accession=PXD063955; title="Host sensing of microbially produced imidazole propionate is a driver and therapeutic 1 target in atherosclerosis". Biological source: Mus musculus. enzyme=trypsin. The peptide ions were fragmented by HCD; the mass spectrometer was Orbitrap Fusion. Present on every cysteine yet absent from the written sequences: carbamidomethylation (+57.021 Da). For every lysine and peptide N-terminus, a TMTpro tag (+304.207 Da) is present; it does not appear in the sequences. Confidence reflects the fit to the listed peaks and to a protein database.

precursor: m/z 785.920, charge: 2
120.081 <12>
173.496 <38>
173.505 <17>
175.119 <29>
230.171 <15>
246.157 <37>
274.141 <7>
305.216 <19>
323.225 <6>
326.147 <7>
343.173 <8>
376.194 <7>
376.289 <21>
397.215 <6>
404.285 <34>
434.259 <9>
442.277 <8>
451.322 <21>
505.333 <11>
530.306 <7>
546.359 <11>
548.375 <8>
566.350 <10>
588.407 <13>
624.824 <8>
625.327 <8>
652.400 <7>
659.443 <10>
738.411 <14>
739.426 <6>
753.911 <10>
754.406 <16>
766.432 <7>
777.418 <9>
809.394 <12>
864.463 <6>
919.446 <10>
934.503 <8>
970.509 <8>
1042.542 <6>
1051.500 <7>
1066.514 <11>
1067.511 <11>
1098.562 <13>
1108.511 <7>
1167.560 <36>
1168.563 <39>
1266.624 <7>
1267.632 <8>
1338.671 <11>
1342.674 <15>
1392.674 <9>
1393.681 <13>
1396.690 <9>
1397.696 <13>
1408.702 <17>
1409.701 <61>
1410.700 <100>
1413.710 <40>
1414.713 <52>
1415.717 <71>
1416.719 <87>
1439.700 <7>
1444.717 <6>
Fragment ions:
175.12  y1
530.31  y5
919.45  y9
1066.51  y10
1167.56  y11
404.29  b1
505.33  b2
652.40  b3
739.43  b4
970.51  b6
1098.56  b8
343.17  y3-NH3
376.29  a1
777.42  p-NH3++
120.08  immonium F
305.22  intact tag
1067.51  y10 iso1
1168.56  y11 iso1
Rank 1: VTFSCAAGLGQR
ID confidence: high, 99%
PTMs: only the fixed ones | Intensity explained: 25% | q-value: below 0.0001 | From protein: Dynactin subunit 1 (Dctn1, O08788) | Protein's organism: Mus musculus | Precursor neutral mass: 1569.825 Da | Residues the ladder does not order: C5-A6, L9-Q11